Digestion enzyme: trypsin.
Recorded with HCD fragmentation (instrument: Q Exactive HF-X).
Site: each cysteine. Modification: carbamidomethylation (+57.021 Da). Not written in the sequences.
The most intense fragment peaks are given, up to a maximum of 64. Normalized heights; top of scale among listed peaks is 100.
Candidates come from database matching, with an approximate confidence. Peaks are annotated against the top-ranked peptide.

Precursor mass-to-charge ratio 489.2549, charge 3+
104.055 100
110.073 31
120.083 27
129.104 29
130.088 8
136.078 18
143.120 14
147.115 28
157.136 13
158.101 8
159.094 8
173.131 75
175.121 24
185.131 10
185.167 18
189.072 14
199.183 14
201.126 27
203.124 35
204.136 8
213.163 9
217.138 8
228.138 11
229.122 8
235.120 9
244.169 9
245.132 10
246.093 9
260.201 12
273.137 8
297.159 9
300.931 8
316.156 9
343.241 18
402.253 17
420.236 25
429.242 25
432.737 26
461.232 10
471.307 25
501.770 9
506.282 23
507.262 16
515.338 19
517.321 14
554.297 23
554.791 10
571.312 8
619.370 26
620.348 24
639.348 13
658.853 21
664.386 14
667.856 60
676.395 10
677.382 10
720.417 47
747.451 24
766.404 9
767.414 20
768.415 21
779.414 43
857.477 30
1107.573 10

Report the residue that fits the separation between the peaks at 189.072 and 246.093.
Delta = 57.021; match: glycine (G) (residue mass 57.021).

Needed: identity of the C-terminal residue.
R, arginine.

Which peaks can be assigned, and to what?
175.121,y1
506.282,y4
619.370,y5
720.417,y6
857.477,y7
429.242,y7++
1107.573,y9
554.297,y9++
639.348,y11++
667.856,y12++
189.072,b2
246.093,b3
245.132,y4-NH3++
420.236,y7-H2O++
501.770,y8-H2O++
658.853,y12-H2O++
228.138,GGL internal
104.055,immonium M
110.073,immonium H
136.078,immonium Y

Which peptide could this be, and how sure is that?
MGGLSYHTISMLR, 0.99

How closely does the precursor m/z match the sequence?
The deviation from the calculated m/z of 489.2479 is +14.4 ppm.

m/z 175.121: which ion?
The annotation at m/z 175.121 is y1, which stands for the last residue (R), charge 1+.